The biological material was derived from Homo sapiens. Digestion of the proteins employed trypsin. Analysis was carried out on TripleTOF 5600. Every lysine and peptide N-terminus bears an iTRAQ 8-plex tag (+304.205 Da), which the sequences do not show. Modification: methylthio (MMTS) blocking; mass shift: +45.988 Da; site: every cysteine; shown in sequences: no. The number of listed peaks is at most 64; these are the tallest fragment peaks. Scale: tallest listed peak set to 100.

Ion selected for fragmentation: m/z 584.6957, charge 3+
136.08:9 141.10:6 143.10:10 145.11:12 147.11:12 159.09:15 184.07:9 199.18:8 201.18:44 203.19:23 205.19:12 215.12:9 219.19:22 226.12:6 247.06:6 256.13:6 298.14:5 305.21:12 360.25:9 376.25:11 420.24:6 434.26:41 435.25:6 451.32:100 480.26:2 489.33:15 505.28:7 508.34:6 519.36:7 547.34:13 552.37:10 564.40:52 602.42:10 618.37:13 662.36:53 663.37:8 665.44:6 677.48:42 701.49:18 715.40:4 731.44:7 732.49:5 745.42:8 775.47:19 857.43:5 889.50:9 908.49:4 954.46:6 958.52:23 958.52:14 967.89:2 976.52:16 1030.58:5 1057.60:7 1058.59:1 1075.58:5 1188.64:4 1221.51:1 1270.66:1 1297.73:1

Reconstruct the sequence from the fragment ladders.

The precursor appears at m/z 584.6957 with charge 3+; its neutral mass is 1751.065 Da.

y ions read from the C-terminal end; the starting point is water plus a proton (19.018):
y1 451.32: +432.30 = K(+304.21)
y2 564.40: +113.08 = L/I
y3 677.48: +113.08 = L/I
MH+ minus the last y ion: 1074.59 = residues left unassigned

The b series goes from the N-terminus, and its starting value is a proton (1.007):
b1 434.26: +433.25 = E with the terminal +304.21
b2 547.34: +113.08 = L/I
b3 662.36: +115.02 = D
b5 889.50: +227.14 = a gap that may be A + R, or L/I + N, or Q + V (this step gives no order)
b6 976.52: +87.02 = S
b7 1075.58: +99.06 = V
Subtracting water and the last b ion from MH+: 658.48 = residues left unassigned

Combined: ELD[227.14]SVLLK. These steps give only the mass of each gap. L stands for leucine or isoleucine, which have the same mass.

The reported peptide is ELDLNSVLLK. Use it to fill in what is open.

227.14 Da is LN, whose residues add up to 227.127.
Whole peptide: calculated 1751.065 Da, measured 1751.065.

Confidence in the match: very high
Fragment ions:
y1: 451.32
y2: 564.40
y3: 677.48
y6++: 489.33
b1: 434.26
b2: 547.34
b3: 662.36
b5: 889.50
b6: 976.52
b7: 1075.58
b6-H2O: 958.52
b7-H2O: 1057.60
whole tag: 305.21